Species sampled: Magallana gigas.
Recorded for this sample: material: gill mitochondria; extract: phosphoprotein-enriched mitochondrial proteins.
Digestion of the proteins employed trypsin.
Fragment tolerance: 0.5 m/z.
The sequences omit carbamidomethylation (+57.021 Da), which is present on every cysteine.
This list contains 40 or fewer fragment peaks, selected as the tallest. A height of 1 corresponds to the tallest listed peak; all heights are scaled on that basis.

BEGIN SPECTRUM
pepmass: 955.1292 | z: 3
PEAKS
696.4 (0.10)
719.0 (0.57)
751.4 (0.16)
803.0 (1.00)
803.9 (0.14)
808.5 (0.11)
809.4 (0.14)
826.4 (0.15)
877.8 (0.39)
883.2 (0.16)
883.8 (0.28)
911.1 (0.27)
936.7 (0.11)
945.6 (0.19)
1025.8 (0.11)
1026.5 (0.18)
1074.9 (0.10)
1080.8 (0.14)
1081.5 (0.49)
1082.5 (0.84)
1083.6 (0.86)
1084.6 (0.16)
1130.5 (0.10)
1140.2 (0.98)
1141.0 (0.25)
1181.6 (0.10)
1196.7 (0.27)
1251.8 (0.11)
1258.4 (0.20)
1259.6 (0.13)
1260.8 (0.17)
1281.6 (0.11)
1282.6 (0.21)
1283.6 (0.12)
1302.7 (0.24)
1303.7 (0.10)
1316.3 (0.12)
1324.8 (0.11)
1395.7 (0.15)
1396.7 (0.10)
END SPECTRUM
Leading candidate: TIQ[+0.9840]QILDDDSEPAPGEEHLAALTAGDR, probability 15% / TIQQ[+0.9840]ILDDDSEPAPGEEHLAALTAGDR, probability 10% / TIQQILDDDSEPAPGEEHLAALTAGDR picked at isotope +1, probability 10% / none of these, probability 65%
Observed mass: 2862.366 Da
Fragment ions for the first candidate: {"y14(2+)": 719.0, "y16(2+)": 803.0, "y18(2+)": 911.1, "y21(2+)": 1083.6, "b10": 1130.5, "y22(2+)": 1140.2, "y23(2+)": 1196.7, "y24(2+)": 1260.8, "y12": 1282.6, "y12 isotope": 1283.6}